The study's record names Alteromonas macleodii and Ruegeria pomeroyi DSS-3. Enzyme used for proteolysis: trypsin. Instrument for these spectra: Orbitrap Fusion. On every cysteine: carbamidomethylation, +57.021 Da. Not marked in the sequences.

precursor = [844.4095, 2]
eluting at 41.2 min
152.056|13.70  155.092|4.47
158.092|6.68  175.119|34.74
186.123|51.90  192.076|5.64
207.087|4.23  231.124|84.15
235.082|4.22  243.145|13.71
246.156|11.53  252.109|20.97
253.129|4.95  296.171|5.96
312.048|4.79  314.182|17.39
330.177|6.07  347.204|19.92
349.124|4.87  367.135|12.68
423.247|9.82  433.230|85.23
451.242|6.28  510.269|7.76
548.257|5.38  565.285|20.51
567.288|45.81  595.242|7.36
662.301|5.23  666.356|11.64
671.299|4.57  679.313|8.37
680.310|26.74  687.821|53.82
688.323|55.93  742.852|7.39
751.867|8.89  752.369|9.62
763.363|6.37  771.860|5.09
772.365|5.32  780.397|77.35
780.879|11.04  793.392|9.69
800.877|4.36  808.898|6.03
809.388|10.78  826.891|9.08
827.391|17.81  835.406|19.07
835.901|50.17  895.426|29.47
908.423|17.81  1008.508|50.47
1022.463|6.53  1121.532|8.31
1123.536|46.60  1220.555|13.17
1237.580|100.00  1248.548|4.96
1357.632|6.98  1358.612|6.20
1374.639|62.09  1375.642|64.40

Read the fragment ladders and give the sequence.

The 2+ precursor at m/z 844.4095 corresponds to a neutral mass of 1686.804 Da.

y series, reading in from the C-terminus, initial value water plus a proton (19.018):
y1 175.119: +156.101 = R
y2 246.156: +71.037 = A
y3 347.204: +101.048 = T
y4 510.269: +163.065 = Y
y5 567.288: +57.019 = G
y6 666.356: +99.068 = V
y7 780.397: +114.041 = N
y8 895.426: +115.029 = D
y9 1008.508: +113.082 = L/I
y10 1123.536: +115.028 = D
y11 1237.580: +114.044 = N
y12 1374.639: +137.059 = H
From the end of the y ladder to the whole peptide (MH+): 313.17 = a gap, left open

b series from the N-terminal end, starting value H+ (1.007):
b? 314.182: +313.175 = a gap, left open
b? 451.242: +137.060 = H
b? 565.285: +114.043 = N
b? 680.310: +115.025 = D
b? 793.392: +113.082 = L/I
b? 908.423: +115.031 = D
b? 1022.463: +114.040 = N
b? 1121.532: +99.069 = V

These singly charged ions give only part of the sequence: (313.175 Da)HNDLDNVGYTAR. Read L as L or I.

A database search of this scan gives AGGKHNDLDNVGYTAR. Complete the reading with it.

Gap 313.175 -> AGGK (313.175)
Whole peptide: calculated 1686.807 Da, measured 1686.804.

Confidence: secure, 99%
What each peak is:
a3	158.092
y1	175.119
int GK	186.123
int GGK	243.145
y2	246.156
int HN	252.109
b4-18	296.171
b4	314.182
y3-17	330.177
y3	347.204
int HND	367.135
a5	423.247
b5-18	433.230
b5	451.242
y4	510.269
b6-17	548.257
b6	565.285
y5	567.288
b7-18	662.301
y6	666.356
y12-17^2	679.313
b7	680.310
y12^2	687.821
y12^2 M+1	688.323
y13^2	751.867
y13^2 M+1	752.369
y14-17^2	771.860
y14-17^2 M+1	772.365
y7	780.397
b8	793.392
y15^2	808.898
prec-18^2	835.406
prec-17^2	835.901
y8	895.426
b9	908.423
y9	1008.508
b10	1022.463
b11	1121.532
y10	1123.536
y11-17	1220.555
y11	1237.580
y12	1374.639
y12 M+1	1375.642